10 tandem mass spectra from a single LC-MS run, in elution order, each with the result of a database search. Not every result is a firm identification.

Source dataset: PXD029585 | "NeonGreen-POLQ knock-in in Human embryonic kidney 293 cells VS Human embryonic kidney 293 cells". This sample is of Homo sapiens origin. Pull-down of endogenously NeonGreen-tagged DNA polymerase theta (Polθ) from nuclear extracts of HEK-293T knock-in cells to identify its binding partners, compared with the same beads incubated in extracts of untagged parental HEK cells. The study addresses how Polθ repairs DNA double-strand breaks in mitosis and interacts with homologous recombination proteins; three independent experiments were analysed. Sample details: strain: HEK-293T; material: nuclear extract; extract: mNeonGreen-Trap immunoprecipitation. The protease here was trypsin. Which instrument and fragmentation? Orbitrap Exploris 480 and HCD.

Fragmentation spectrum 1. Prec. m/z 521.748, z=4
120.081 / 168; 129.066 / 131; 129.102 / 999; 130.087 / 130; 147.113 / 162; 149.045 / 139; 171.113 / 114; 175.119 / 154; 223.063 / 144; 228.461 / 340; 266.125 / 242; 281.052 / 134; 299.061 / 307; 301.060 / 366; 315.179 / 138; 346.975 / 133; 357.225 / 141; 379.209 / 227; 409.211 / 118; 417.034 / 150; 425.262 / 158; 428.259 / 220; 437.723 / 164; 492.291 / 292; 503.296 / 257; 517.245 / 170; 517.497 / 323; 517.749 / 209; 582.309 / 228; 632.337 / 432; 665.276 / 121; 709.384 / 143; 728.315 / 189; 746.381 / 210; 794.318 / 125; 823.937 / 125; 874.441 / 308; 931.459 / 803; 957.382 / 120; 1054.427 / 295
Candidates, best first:
* HQLIHTEEKPFQCGECGK (0.90)
Bond coverage: 5 of 17; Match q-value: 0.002; Protein's organism: Homo sapiens
Fragment annotation: F immonium = 120.08; y1-H2O = 129.10; y1-NH3 = 130.09; y1 = 147.11; b2 = 266.13; b5 2+ = 315.18; b3 = 379.21; b4 = 492.29; precursor-H2O 4+ = 517.25; precursor-NH3 4+ = 517.50; precursor-NH3 4+ isotope = 517.75; y13 2+ = 728.32

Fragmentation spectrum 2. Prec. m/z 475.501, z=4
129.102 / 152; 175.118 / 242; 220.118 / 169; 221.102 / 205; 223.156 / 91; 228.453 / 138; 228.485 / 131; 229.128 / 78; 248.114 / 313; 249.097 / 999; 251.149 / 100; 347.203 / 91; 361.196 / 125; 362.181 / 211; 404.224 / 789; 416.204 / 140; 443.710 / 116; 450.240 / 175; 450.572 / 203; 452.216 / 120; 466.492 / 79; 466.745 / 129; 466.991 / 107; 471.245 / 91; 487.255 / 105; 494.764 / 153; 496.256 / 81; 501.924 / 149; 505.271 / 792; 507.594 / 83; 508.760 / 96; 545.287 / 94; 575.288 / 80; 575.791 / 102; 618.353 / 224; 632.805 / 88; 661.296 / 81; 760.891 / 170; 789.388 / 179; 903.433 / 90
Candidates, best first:
* QHIPYREDKNLTGTAR (0.90)
Bond coverage: 7 of 15; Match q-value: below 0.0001; Protein's organism: Homo sapiens
Fragment annotation: y1 = 175.12; internal-HI-CO = 223.16; y2-NH3 = 229.13; b2-H2O = 248.11; b2-NH3 = 249.10; internal-HI = 251.15; y3 = 347.20; b3-H2O = 361.20; b3-NH3 = 362.18; y4 = 404.22; precursor-NH3 4+ = 471.25; y5-H2O = 487.26; y5 = 505.27; y13 3+ = 507.59; y14 3+ = 545.29; b9-H2O 2+ = 575.29; b9-H2O 2+ isotope = 575.79; y6 = 618.35; b10-NH3 2+ = 632.81; y13 2+ = 760.89; internal-PYREDK = 789.39

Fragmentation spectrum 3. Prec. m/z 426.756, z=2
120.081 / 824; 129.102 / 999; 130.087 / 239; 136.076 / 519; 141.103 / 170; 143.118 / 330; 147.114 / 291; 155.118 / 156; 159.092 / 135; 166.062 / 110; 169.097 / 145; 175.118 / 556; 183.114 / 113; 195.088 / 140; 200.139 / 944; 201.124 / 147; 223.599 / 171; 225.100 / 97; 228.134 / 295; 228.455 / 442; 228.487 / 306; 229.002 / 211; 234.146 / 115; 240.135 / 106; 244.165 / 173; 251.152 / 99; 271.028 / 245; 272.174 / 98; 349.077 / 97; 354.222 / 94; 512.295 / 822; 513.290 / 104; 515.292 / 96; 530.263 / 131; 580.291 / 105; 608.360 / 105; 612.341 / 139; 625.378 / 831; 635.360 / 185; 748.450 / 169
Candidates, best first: not identified

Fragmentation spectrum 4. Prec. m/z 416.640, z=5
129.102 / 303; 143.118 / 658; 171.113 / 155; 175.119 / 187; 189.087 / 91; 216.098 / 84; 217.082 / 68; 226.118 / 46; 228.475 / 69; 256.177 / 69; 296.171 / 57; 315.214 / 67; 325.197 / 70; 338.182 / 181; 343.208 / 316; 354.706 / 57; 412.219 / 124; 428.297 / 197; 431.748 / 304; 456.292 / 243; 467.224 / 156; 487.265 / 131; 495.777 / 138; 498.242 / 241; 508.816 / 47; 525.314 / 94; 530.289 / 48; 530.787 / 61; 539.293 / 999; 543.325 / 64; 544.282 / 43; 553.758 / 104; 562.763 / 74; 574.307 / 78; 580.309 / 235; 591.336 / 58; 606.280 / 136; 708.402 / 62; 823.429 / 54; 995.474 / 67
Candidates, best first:
* LENHVNDIKKPFVIKER (0.60)
Fragment annotation: y1 = 175.12; y8 2+ = 508.82
Apparently also in the isolation window: RVSISEGDDKIEYR [z=4] - b2 = 256.18; y2 = 338.18; b3 = 343.21; b4 = 456.29; y3 = 467.22; b5 = 543.33; y4 = 580.31; y5 = 708.40; y6 = 823.43; y8 = 995.47

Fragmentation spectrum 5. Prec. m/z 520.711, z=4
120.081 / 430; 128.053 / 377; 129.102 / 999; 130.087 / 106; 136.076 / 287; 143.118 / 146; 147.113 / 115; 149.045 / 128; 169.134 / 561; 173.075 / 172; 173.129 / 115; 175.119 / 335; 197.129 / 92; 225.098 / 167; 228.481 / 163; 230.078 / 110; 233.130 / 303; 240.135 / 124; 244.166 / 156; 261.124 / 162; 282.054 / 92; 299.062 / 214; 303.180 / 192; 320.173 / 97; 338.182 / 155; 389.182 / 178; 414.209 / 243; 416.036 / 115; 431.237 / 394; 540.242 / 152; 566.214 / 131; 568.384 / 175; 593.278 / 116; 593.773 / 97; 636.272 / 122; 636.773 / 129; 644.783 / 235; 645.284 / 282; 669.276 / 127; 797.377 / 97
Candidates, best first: no reliable match

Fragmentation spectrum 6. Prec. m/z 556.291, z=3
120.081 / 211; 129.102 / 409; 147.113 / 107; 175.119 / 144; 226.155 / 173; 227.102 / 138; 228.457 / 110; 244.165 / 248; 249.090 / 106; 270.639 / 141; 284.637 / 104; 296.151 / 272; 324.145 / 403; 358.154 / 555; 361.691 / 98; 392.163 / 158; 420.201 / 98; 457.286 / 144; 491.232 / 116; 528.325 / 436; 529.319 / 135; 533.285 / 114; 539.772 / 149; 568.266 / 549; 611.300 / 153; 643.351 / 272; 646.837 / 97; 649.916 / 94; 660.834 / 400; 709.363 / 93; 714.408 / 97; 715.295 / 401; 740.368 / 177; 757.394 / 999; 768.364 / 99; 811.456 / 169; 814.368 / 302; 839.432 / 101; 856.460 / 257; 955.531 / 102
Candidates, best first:
* SFFWKTIPEEQVR (0.40)
Fragment annotation: F immonium = 120.08; y1 = 175.12; b4 = 568.27; y10 2+ = 643.35; y6-NH3 = 740.37; y6 = 757.39

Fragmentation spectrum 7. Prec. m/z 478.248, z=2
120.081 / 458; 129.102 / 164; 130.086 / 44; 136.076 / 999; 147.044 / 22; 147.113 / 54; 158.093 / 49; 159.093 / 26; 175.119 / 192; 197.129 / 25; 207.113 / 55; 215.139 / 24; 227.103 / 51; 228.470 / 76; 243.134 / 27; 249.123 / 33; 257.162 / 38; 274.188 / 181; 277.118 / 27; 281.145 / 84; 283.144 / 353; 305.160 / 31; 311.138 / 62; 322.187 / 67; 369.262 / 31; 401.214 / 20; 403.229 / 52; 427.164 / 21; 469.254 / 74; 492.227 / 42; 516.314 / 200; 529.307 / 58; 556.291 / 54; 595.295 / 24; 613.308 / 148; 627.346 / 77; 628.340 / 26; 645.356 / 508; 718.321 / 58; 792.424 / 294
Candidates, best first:
* YFELEVR (0.95)
Bond coverage: 6 of 6; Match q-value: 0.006; Protein's organism: Homo sapiens
Fragment annotation: F immonium = 120.08; Y immonium = 136.08; y1-NH3 = 158.09; y1 = 175.12; internal-EL-CO = 215.14; internal-EL = 243.13; internal-FE-CO = 249.12; y2-NH3 = 257.16; y2 = 274.19; internal-FE = 277.12; a2 = 283.14; b2 = 311.14; y3 = 403.23; y4 = 516.31; y5-H2O = 627.35; y5 = 645.36; y6 = 792.42

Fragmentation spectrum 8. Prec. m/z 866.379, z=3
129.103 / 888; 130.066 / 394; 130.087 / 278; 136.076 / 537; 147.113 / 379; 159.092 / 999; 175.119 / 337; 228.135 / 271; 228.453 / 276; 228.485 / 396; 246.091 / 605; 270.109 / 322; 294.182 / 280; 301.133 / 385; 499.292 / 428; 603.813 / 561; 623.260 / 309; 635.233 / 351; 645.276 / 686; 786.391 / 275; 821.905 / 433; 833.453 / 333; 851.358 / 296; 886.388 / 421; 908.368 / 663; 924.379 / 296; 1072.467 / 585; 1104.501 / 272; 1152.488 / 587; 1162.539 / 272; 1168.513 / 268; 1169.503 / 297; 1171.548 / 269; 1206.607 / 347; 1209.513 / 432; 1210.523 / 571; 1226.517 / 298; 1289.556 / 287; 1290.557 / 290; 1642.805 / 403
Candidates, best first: unidentified

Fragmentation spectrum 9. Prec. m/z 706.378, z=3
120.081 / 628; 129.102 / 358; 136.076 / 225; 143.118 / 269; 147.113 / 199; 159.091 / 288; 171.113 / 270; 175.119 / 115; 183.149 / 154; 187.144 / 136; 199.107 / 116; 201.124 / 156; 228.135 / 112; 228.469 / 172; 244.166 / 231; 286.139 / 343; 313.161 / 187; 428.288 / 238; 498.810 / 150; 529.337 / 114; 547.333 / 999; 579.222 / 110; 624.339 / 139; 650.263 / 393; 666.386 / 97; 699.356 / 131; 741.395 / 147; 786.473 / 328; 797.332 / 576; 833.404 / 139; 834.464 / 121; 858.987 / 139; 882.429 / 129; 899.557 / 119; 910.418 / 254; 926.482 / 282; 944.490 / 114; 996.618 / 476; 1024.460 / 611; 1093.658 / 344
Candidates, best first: none found

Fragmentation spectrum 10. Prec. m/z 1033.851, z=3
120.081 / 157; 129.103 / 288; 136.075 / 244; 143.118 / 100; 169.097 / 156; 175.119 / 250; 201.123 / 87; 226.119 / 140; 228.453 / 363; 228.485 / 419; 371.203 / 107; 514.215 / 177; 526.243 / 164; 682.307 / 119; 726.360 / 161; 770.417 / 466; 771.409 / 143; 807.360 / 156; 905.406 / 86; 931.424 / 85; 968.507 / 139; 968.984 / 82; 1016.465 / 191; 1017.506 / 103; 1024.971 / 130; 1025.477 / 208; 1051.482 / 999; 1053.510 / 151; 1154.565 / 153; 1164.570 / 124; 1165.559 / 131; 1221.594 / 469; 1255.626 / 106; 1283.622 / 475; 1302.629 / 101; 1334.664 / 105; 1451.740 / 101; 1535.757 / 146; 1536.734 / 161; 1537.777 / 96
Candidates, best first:
* GLDRVTQPTGEEPALSNLGLPFSSFDHSK (0.90)
Bond coverage: 12 of 28; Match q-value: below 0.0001; Protein's organism: Homo sapiens
Fragment annotation: F immonium = 120.08; y1-H2O = 129.10; a2 = 143.12; internal-PA = 169.10; internal-VT = 201.12; internal-QP = 226.12; y3 = 371.20; internal-PTGEE = 514.22; y9 2+ = 526.24; b14 2+ = 726.36; b7 = 770.42; y7 = 807.36; b9 = 968.51; y9 = 1051.48; b11 = 1154.57; y10 = 1164.57; y22 2+ = 1165.56; y11 = 1221.59; a12 = 1255.63; b12 = 1283.62; y12 = 1334.66; b14 = 1451.74; y14 = 1535.76